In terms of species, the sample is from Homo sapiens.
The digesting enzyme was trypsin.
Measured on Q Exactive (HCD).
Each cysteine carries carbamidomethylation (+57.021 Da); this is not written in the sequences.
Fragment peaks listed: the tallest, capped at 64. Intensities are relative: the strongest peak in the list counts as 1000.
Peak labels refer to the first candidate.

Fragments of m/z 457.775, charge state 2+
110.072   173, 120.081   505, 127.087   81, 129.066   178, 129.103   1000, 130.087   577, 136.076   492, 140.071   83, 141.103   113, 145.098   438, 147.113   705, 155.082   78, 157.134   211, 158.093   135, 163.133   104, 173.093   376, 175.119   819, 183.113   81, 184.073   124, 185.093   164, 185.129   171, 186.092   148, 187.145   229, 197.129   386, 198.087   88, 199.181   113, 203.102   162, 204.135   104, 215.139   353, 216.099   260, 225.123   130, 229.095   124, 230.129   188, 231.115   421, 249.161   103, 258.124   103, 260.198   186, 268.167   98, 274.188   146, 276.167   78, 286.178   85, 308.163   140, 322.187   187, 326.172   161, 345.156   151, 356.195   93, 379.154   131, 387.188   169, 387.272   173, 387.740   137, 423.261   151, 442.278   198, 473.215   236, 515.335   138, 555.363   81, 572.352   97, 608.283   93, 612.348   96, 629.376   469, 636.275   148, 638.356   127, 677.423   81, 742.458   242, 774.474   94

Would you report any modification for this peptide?
No modification to report.

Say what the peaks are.
175.119 y1 | 387.272 y3 | 629.376 y5 | 742.458 y6 | 173.093 b2 | 286.178 b3 | 158.093 y1-NH3 | 612.348 y5-NH3 | 155.082 b2-H2O | 268.167 b3-H2O | 145.098 a2 | 356.195 LQN internal

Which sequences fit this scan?
ATLQNVLR (95%)

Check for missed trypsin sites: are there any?
Count: 0.

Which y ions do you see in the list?
y1, y3, y5 and y6.

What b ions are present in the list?
b2 and b3.